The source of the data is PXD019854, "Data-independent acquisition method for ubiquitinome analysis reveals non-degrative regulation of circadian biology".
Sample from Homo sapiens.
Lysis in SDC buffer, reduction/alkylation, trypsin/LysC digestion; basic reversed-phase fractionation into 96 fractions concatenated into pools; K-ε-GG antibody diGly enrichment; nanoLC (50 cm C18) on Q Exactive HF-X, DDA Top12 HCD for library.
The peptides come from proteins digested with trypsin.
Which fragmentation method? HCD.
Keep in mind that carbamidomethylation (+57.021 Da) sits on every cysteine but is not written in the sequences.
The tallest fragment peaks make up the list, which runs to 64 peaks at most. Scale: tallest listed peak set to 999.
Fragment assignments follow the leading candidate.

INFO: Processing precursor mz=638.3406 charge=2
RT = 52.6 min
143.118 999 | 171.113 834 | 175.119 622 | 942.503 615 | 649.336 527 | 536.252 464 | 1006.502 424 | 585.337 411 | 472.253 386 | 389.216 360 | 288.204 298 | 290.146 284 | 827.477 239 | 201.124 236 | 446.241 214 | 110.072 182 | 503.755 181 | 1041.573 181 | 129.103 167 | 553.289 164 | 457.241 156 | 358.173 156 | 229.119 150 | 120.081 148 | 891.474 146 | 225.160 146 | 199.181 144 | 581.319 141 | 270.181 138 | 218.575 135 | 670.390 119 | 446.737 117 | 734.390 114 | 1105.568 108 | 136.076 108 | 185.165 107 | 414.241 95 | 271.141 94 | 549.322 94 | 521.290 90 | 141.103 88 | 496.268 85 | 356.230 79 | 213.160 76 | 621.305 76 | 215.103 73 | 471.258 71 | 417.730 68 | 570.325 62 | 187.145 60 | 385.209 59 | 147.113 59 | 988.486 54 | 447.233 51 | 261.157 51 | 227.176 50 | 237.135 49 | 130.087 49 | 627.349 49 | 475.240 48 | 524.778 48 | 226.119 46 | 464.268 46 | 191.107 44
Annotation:
- 175.12: y1 +R
- 290.15: y2 +D
- 389.22: y3 +V
- 536.25: y4 +M(+15.99)
- 649.34: y5 +I
- 891.47: y6 +K(+114.04)
- 446.24: y6 2+
- 1006.50: y7 +D
- 503.76: y7 2+
- 1105.57: y8 +V
- 553.29: y8 2+
- 171.11: b2 +GL
- 270.18: b3 +V
- 385.21: b4 +D
- 627.35: b5 +K(+114.04)
- 472.25: y4-CH4SO
- 585.34: y5-CH4SO
- 827.48: y6-CH4SO
- 414.24: y6-CH4SO 2+
- 942.50: y7-CH4SO
- 988.49: y7-H2O
- 1041.57: y8-CH4SO
- 521.29: y8-CH4SO 2+
- 143.12: a2
- 185.17: int. LV-CO
- 213.16: int. LV
- 215.10: int. VD
- 356.23: int. K(+114.04)I
- 358.17: int. DK(+114.04)
- 457.24: int. VDK(+114.04)
- 471.26: int. DK(+114.04)I
- 570.33: int. LVDK(+114.04)
Proposed sequence: GLVDK(+114.04)IM(+15.99)VDR
ID confidence: 99%
PTMs: a diglycine remnant of ubiquitin on K5 and oxidation on M7
Calculated monoisotopic mass: 1274.6653 Da
Bond coverage: 8 of 9
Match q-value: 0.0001
Measured neutral mass: 1274.667 Da
Stretches of unproven order: G1-L2